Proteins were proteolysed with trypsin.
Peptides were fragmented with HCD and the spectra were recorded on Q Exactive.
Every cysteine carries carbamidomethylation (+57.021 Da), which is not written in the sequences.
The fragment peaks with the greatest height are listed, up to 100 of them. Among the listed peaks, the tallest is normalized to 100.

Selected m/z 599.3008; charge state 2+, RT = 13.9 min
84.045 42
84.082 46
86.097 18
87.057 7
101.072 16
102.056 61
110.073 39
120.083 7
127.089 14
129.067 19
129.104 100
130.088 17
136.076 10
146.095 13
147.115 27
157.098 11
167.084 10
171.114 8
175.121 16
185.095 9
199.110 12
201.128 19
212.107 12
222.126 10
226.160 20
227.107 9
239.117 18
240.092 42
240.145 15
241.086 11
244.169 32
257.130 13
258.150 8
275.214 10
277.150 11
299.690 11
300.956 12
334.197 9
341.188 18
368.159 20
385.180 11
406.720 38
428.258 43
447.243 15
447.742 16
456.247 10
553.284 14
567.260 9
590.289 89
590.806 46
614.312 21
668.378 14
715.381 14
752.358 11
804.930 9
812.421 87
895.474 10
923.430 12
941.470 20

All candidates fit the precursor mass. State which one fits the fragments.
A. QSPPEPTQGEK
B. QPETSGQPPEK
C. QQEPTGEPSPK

Result: C, QQEPTGEPSPK. Count the b and y ions that match: 1 for A, 1 for B and 7 for C.

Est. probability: 99%
What each peak is:
84.045	imm. E-H2O
84.082	imm. K-NH3
101.072	a1
102.056	imm. E
129.104	y1-H2O
130.088	y1-NH3
147.115	y1
226.160	y2-H2O
239.117	b2-H2O
244.169	y2
257.130	b2
368.159	b3-H2O
406.720	y8++
428.258	y4
590.289	prec-H2O++
614.312	y6
715.381	y7
812.421	y8
941.470	y9